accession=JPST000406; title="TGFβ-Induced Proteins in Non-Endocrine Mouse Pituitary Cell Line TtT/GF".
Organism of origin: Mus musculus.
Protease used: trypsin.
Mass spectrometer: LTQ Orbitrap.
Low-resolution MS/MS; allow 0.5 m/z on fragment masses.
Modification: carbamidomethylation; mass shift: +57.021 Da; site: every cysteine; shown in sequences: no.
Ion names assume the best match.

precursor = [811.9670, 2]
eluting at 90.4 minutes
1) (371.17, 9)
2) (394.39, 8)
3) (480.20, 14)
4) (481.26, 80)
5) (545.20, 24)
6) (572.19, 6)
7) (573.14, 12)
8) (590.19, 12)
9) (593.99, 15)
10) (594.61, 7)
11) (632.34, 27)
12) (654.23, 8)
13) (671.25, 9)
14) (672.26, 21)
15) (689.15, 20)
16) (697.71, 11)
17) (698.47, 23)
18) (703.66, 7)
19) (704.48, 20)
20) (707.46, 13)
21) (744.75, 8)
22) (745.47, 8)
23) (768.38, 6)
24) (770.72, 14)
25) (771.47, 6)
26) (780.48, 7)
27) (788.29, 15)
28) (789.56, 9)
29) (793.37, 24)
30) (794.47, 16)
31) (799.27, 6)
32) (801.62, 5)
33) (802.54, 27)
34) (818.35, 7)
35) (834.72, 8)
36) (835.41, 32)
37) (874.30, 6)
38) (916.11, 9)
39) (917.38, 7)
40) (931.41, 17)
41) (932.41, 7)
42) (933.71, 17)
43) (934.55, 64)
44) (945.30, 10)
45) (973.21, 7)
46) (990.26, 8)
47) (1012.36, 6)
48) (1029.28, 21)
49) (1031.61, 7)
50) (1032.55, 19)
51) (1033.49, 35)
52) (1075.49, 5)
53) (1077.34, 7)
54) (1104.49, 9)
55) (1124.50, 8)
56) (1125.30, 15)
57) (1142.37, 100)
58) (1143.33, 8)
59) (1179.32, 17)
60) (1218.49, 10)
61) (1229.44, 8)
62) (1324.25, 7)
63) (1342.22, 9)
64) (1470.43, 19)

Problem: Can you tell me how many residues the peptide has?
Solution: 15 residues.

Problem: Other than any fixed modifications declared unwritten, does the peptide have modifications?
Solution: Yes. Modification entry: a heavy SILAC label on K15.

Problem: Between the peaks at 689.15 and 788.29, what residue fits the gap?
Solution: The two peaks differ by 99.14; this matches valine (V), residue mass 99.07.

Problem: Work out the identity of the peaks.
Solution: 481.26 = y4+; 593.99 = y5+ +I; 707.46 = y6+ +L; 835.41 = y7+ +Q; 934.55 = y8+ +V; 1033.49 = y9+ +V; 1104.49 = y10+ +A; 1218.49 = y11+ +N; 590.19 = b6+; 689.15 = b7+ +V; 788.29 = b8+ +V; 916.11 = b9+ +Q; 1029.28 = b10+ +L; 1142.37 = b11+ +I; 1229.44 = b12+ +S; 1470.43 = b14+ +LQ; 818.35 = y7-NH3+; 917.38 = y8-NH3+; 572.19 = b6-H2O+; 573.14 = b6-NH3+; 671.25 = b7-H2O+; 672.26 = b7-NH3+; 1012.36 = b10-NH3+; 1124.50 = b11-H2O+; 1125.30 = b11-NH3+; 1143.33 = b11+ isotope

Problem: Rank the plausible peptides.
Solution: AFGENAVVQLISLQK[Label:13C(6)]
Est. probability: 99%

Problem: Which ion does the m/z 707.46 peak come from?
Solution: The peak at m/z 707.46 is y6+: the last 6 residues (LISLQK), charge 1+.